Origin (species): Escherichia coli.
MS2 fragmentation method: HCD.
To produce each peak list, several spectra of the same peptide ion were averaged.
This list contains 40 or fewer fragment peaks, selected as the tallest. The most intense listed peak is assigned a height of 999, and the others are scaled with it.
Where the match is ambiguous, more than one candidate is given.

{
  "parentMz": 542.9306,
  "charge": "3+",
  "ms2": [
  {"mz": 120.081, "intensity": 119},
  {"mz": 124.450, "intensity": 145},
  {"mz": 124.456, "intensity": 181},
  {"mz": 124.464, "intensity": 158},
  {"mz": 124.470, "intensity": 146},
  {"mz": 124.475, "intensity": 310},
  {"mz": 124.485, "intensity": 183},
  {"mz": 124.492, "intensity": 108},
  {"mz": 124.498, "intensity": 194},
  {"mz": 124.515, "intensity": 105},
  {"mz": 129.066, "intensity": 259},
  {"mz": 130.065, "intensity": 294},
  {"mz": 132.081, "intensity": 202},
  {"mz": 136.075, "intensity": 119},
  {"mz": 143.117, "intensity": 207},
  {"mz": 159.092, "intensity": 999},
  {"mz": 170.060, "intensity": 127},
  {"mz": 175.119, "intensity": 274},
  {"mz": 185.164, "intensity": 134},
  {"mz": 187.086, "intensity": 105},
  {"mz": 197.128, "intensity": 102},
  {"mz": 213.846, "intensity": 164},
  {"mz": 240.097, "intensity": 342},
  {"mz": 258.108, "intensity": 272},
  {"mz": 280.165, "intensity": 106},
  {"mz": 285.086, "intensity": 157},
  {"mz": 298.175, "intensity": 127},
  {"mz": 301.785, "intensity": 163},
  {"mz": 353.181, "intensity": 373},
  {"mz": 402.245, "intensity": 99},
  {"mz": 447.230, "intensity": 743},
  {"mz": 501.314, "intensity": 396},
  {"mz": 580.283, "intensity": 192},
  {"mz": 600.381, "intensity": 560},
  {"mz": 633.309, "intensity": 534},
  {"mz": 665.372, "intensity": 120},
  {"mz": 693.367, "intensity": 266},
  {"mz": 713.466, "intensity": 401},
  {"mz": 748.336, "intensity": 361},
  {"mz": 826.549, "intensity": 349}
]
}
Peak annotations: 175.119 -> y1 +R, 447.230 -> y4 +GQS, 633.309 -> y5 +W, 748.336 -> y6 +D, 580.283 -> b6, 693.367 -> b7 +I, 143.117 -> a2, 665.372 -> a7, 159.092 -> immonium W
Likeliest peptide: GITHNGIWDWGQSR
Certainty: very likely
Modifications: none; Formula: C72H103N23O21; Calculated mass: 1625.7699 Da; Intensity explained: 36%; Bond coverage: 6 of 13